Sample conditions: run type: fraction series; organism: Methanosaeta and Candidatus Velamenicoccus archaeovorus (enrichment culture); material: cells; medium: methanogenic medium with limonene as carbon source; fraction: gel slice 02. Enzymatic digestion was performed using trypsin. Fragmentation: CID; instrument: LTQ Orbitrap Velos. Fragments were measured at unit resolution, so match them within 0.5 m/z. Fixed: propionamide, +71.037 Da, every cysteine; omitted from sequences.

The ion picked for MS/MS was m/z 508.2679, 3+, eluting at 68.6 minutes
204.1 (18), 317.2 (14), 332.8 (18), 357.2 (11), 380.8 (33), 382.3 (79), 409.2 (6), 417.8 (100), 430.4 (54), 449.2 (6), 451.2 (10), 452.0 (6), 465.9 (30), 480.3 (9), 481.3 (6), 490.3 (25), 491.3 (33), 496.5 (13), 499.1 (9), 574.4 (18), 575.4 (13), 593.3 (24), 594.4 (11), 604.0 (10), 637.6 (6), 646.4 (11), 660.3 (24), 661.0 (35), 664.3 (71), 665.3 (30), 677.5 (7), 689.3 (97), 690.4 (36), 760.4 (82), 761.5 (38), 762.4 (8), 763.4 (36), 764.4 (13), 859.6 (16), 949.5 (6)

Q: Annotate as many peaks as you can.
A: y2 204.1 | y3 317.2 | b7++ 332.8 | y7++ 380.8 | b8++ 382.3 | b4 409.2 | b9++ 417.8 | y8++ 430.4 | y9++ 465.9 | b5 480.3 | y5 574.4 | b6 or y12++ 593.3 | b12++ 604.0 | b7-H2O 646.4 | b13++ 660.3 | b7 664.3 | b7 13C 665.3 | y6 689.3 | y6 13C 690.4 | y7 760.4 | y7 13C 761.5 | b8 763.4 | b8 13C 764.4 | y8 859.6 | b10 949.5

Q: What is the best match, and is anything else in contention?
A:
  YSSAALAVADAWLGK	high, 99%

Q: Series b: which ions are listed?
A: b4, b5, b7, b8, b9, b10, b12 and b13.

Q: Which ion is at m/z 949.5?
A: The signal at m/z 949.5 corresponds to b10, namely the first 10 residues (YSSAALAVAD), charge 1+.